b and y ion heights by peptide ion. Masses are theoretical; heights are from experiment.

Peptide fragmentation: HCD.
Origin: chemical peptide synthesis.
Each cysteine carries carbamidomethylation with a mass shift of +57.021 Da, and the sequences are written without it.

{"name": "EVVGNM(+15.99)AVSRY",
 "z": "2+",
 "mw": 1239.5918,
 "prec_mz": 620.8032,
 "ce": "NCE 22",
 "mz": [1059.53, 1012.49, 913.42, 903.42, 856.40, 816.39, 742.36, 717.32, 646.29, 595.32, 556.28, 530.27, 524.28, 506.75, 499.25, 457.21, 428.70, 425.21, 385.21, 371.68, 338.18, 328.19, 229.12, 182.08],
 "abundance": [1, 26, 56, 1, 9, 5, 13, 2, 3, 25, 4, 8, 19, 100, 3, 12, 5, 50, 2, 2, 9, 13, 43, 3],
 "assignment": ["b10", "y9", "y8", "b9", "y7", "b8", "y6", "b7", "b6", "y5", "y10^2+", "b10^2+", "y4", "y9^2+", "b5", "y8^2+", "y7^2+", "y3", "b4", "y6^2+", "y2", "b3", "b2", "y1"]}

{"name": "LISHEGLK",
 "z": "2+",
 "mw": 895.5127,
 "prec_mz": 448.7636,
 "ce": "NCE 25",
 "mz": [750.41, 637.33, 260.20, 227.18, 147.11],
 "abundance": [63, 88, 10, 12, 100],
 "assignment": ["b7", "b6", "y2", "b2", "y1"]}

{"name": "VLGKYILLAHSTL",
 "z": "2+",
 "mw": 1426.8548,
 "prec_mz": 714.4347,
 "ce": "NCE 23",
 "mz": [1215.71, 1195.72, 1108.69, 1030.59, 971.63, 900.59, 867.53, 787.51, 754.45, 674.42, 664.90, 648.89, 641.36, 608.36, 598.36, 579.85, 561.34, 554.85, 528.28, 457.24, 434.27, 398.28, 320.18, 270.18, 233.15, 213.16, 132.10],
 "abundance": [36, 2, 11, 69, 47, 48, 40, 40, 50, 42, 37, 74, 49, 88, 100, 10, 28, 64, 68, 61, 2, 25, 9, 4, 7, 35, 2],
 "assignment": ["y11", "b11", "b10", "y9", "b9", "b8", "y8", "b7", "y7", "b6", "y12^2+", "b12^2+", "y6", "y11^2+", "b11^2+", "y10^2+", "b5", "b10^2+", "y5", "y4", "y8^2+", "b4", "y3", "b3", "y2", "b2", "y1"]}

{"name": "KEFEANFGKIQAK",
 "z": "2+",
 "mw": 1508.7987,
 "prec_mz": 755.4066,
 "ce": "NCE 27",
 "mz": [1381.71, 1363.70, 1292.66, 1164.60, 1105.60, 1051.52, 976.56, 923.43, 905.52, 866.40, 791.48, 719.34, 691.36, 682.35, 646.84, 644.41, 626.84, 605.29, 587.39, 582.81, 553.30, 534.26, 459.29, 405.21, 346.21, 258.14, 218.15, 147.11],
 "abundance": [30, 8, 19, 24, 30, 19, 45, 14, 39, 22, 28, 18, 100, 52, 15, 32, 46, 23, 6, 3, 3, 15, 26, 17, 35, 21, 36, 13],
 "assignment": ["y12", "b12", "b11", "b10", "y10", "b9", "y9", "b8", "y8", "b7", "y7", "b6", "y12^2+", "b12^2+", "b11^2+", "y6", "y11^2+", "b5", "y5", "b10^2+", "y10^2+", "b4", "y4", "b3", "y3", "b2", "y2", "y1"]}

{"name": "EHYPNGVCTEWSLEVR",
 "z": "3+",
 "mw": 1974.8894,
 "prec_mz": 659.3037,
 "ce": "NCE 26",
 "mz": [1187.48, 1179.55, 1019.52, 918.47, 797.36, 789.43, 698.29, 603.35, 590.28, 516.31, 430.17, 403.23, 274.19, 267.11, 175.12],
 "abundance": [11, 25, 36, 38, 52, 100, 36, 80, 14, 31, 10, 9, 11, 8, 14],
 "assignment": ["b10", "y9", "y8", "y7", "b7", "y6", "b6", "y5", "y9^2+", "y4", "b3", "y3", "y2", "b2", "y1"]}